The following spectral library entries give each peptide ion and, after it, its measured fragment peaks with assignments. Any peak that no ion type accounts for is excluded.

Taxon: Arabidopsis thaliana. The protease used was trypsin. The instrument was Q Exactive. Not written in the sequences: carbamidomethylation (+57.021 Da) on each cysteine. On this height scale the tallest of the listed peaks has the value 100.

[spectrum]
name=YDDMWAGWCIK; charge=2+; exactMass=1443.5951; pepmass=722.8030
MZ = 104.05 h = 4.81 label = imm. M
MZ = 129.10 h = 31.31 label = y1-18
MZ = 130.09 h = 7.99 label = y1-17
MZ = 133.04 h = 5.28 label = imm. C(cam)
MZ = 136.08 h = 100.00 label = imm. Y
MZ = 147.11 h = 11.94 label = y1
MZ = 159.09 h = 24.82 label = imm. W
MZ = 251.10 h = 7.69 label = a2
MZ = 260.20 h = 2.63 label = y2
MZ = 279.10 h = 11.62 label = b2
MZ = 315.14 h = 3.08 label = internal WAG
MZ = 394.12 h = 36.69 label = b3
MZ = 404.14 h = 5.85 label = internal GWC
MZ = 420.23 h = 14.87 label = y3
MZ = 606.31 h = 2.61 label = y4
MZ = 663.33 h = 10.66 label = y5
MZ = 734.37 h = 14.98 label = y6
MZ = 920.44 h = 7.29 label = y7
Estimated probability: 99%

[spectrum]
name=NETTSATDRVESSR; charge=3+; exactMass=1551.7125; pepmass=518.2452
MZ = 112.09 h = 10.74 label = imm. R-17
MZ = 157.11 h = 13.24 label = y1-18
MZ = 175.12 h = 53.06 label = y1
MZ = 216.10 h = 40.52 label = a2
MZ = 226.08 h = 10.47 label = b2-18
MZ = 244.09 h = 18.42 label = b2
MZ = 262.15 h = 21.16 label = y2
MZ = 349.18 h = 19.76 label = y3
MZ = 367.20 h = 38.62 label = y6^2
MZ = 475.24 h = 5.50 label = y8^2
MZ = 510.76 h = 48.49 label = y9^2
MZ = 554.27 h = 78.89 label = y10^2
MZ = 604.80 h = 78.66 label = y11^2
MZ = 655.32 h = 100.00 label = y12^2
Estimated probability: 99%

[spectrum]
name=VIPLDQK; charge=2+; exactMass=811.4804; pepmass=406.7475
MZ = 70.07 h = 38.29 label = imm. P
MZ = 72.08 h = 100.00 label = imm. V
MZ = 84.05 h = 3.36 label = imm. Q-17
MZ = 84.08 h = 15.89 label = imm. K-17
MZ = 86.10 h = 82.55 label = imm. L/I
MZ = 129.10 h = 16.00 label = y1-18
MZ = 130.09 h = 5.95 label = y1-17
MZ = 147.11 h = 11.35 label = y1
MZ = 185.17 h = 64.50 label = a2
MZ = 213.16 h = 17.94 label = b2
MZ = 275.17 h = 9.70 label = y2
MZ = 300.67 h = 10.99 label = y5^2
MZ = 390.20 h = 9.21 label = y3
MZ = 503.28 h = 13.27 label = y4
Estimated probability: 90%
Also possible: VLPLQDK 5%